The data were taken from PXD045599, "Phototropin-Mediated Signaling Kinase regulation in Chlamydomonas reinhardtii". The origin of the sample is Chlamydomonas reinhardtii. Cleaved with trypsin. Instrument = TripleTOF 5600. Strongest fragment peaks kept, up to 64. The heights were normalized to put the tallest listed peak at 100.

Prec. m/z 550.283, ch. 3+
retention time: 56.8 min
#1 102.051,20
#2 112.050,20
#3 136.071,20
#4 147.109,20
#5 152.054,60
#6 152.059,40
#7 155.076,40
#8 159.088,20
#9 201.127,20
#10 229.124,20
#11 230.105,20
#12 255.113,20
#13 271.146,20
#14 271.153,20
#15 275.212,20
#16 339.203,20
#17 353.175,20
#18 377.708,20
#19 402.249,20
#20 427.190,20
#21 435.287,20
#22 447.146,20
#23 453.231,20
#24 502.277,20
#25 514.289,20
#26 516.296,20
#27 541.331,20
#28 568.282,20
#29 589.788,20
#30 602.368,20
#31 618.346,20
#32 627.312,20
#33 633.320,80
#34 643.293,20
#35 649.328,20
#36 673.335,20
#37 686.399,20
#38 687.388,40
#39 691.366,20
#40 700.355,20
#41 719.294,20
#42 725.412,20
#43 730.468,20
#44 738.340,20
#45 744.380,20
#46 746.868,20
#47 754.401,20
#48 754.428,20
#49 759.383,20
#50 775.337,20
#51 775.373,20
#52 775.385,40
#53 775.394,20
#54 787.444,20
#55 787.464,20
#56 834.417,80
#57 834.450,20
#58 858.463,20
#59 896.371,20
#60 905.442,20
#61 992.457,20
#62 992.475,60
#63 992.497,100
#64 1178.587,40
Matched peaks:
y2	275.21
y5	618.35
y7	834.42
y8	905.44
y8++	453.23
y9	992.50
y10	1178.59
y10++	589.79
y13++	746.87
y14++	775.37
b7	744.38
y13-NH3++	738.34
Putative IDs:
1) VGNLSWSASEDDIKK (0.99)
Theoretical neutral mass: 1647.8104 Da
Share of listed intensity explained: 24%
Backbone bonds with an ion: 8 of 14
Cleavage: one end was not made by the enzyme